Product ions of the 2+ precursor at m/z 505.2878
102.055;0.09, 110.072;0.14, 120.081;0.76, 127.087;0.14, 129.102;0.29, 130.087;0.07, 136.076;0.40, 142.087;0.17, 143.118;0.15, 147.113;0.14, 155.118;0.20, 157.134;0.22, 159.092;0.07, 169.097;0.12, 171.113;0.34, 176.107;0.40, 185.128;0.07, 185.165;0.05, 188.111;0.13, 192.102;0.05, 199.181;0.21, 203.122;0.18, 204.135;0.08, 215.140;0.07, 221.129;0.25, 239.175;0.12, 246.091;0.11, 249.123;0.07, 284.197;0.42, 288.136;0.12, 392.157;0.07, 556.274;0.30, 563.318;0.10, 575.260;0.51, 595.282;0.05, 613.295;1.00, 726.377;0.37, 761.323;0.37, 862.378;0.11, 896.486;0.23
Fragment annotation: 147.113 y1 +K, 204.135 y2 +G, 556.274 y6, 613.295 y7 +G, 726.377 y8 +I, 896.486 y10 +GL, 171.113 b2 +IG, 284.197 b3 +L, 129.102 y1-H2O, 130.087 y1-NH3, 595.282 y7-H2O, 143.118 a2
Best candidate: IGLIGPN(-nh3)GTGK
Chance of being right: 70%
Neutral mass: 1008.561 Da

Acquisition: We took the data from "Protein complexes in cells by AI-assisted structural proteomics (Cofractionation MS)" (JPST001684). The analysed material came from Bacillus subtilis subsp. subtilis str. 168. Peptides were generated by digestion with trypsin. MS/MS acquired on Q Exactive.